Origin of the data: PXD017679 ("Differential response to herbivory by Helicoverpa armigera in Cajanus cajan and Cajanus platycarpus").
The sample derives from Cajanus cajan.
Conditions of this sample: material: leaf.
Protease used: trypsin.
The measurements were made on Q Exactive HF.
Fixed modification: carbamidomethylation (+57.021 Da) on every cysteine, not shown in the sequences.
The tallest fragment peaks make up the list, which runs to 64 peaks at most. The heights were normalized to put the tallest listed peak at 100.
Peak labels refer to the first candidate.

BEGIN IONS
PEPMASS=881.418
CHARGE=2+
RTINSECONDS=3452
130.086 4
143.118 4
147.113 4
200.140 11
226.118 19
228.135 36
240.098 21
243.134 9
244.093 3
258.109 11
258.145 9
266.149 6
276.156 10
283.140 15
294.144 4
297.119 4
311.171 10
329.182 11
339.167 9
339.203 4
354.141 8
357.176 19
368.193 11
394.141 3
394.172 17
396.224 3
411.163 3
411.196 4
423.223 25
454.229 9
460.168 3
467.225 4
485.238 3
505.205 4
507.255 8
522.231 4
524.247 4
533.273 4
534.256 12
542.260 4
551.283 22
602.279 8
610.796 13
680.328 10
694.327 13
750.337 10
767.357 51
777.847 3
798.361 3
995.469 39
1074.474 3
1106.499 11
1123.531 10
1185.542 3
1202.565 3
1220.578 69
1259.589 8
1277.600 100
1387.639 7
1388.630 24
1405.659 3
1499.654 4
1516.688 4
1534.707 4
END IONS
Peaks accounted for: 147.113 is y1 +K; 276.156 is y2 +E; 423.223 is y3 +F; 551.283 is y4 +Q; 680.328 is y5 +E; 1123.531 is y9; 1220.578 is y10 +P; 610.796 is y10++; 1277.600 is y11 +G; 1405.659 is y12 +Q; 1534.707 is y13 +E; 228.135 is b3 +GGI; 357.176 is b4 +E; 485.238 is b5 +Q; 542.260 is b6 +G; 767.357 is b8 +PQ; 995.469 is b10 +ID; 130.086 is y1-NH3; 258.145 is y2-H2O; 533.273 is y4-H2O; 534.256 is y4-NH3; 1106.499 is y9-NH3; 1202.565 is y10-H2O; 602.279 is y10-NH3++; 1259.589 is y11-H2O; 1387.639 is y12-H2O; 1388.630 is y12-NH3; 694.327 is y12-H2O++; 1516.688 is y13-H2O; 339.167 is b4-H2O; 467.225 is b5-H2O; 524.247 is b6-H2O; 750.337 is b8-NH3; 200.140 is a3; 329.182 is a4; 226.118 is PQ internal; 240.098 is EQ-H2O internal; 243.134 is IE internal; 258.109 is EQ internal; 283.140 is QGP internal; 339.203 is PQI internal; 396.224 is GPQI internal; 411.196 is QGPQ internal; 454.229 is PQID internal; 460.168 is DSEQ internal
Best hit: GGIEQGPQIDSEQFEK, firm
Chemical formula: C75H116N20O29 | Calculated mass: 1760.8217 Da | Bond coverage: 12 of 15 | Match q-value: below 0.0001 | Neutral mass: 1760.821 Da